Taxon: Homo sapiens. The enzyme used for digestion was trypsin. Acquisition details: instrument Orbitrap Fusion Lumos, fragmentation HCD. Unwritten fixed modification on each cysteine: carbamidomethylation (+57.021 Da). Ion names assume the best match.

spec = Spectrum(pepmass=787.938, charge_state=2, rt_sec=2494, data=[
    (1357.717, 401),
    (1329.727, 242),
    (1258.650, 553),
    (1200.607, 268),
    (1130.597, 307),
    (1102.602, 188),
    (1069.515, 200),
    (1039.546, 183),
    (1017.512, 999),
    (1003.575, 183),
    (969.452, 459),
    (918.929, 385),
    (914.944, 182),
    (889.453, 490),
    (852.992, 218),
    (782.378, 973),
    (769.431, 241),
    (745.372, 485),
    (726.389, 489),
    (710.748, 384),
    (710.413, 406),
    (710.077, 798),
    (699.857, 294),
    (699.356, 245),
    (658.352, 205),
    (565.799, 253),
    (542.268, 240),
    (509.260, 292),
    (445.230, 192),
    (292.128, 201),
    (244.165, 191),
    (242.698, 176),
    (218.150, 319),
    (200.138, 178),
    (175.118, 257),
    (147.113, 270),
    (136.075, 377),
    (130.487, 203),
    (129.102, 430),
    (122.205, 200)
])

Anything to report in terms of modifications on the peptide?
Negative.

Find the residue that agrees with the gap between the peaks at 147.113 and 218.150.
gap=71.037; residue=alanine (A); residue mass=71.037

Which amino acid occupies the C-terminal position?
It is lysine (K).

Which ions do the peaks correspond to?
y(1) (147.113) | y(2) (218.150) | b(5) (542.268) | b(7) (726.389) | b(8) (889.453) | b(8)^2 (445.230) | b(9) (1017.512) | b(9)^2 (509.260) | b(10) (1130.597) | b(10)^2 (565.799) | b(11) (1258.650) | b(12) (1357.717) | y(1)-18 (129.102) | y(2)-18 (200.138) | y(12)-18 (1329.727) | a(10) (1102.602) | int. YQ (292.128) | imm Y (136.075)

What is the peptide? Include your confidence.
RAQADLAYQLQVAK - 99%

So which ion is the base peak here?
Ion b(9) is the peak at m/z 1017.512: the first 9 residues (RAQADLAYQ), charge 1+.

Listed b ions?
b5, b7, b8, b9, b10, b11 and b12.

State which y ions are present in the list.
y1 and y2.

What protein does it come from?
Flotillin-1 (FLOT1, O75955), residues 231 to 244.